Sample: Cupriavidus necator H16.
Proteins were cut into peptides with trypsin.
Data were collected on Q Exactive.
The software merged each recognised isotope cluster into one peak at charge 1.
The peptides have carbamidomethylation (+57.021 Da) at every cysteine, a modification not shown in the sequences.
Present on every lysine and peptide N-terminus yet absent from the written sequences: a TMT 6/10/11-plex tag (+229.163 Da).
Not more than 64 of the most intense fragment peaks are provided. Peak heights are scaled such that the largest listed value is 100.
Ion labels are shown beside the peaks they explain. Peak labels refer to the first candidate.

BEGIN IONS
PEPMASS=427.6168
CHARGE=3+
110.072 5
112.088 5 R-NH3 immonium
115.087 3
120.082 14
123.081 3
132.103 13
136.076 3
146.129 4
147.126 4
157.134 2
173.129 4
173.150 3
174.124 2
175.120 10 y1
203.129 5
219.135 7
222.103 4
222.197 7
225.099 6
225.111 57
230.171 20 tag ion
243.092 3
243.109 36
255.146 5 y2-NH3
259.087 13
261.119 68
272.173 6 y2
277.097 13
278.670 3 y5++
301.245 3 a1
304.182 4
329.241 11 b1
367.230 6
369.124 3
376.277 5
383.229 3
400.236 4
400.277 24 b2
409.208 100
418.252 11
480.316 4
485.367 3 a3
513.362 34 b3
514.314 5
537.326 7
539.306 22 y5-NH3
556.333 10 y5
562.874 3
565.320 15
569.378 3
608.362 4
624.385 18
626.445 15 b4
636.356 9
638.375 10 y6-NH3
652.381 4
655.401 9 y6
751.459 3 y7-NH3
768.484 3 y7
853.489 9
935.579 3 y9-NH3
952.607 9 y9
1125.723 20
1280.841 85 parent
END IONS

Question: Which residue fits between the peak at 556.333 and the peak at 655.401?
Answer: They sit 99.068 apart, and that matches valine (V) (residue mass 99.068).

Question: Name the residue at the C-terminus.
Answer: That is arginine (R).

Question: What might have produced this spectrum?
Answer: VALLVGARPR
Confidence in the match: 99%

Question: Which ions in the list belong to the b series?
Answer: b1, b2, b3 and b4.

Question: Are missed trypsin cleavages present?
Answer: Count: 0.

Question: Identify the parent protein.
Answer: Malate dehydrogenase (mdh, Q0K8F5), residues 84 to 93.

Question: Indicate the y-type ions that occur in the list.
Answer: y1, y2, y5, y6, y7 and y9.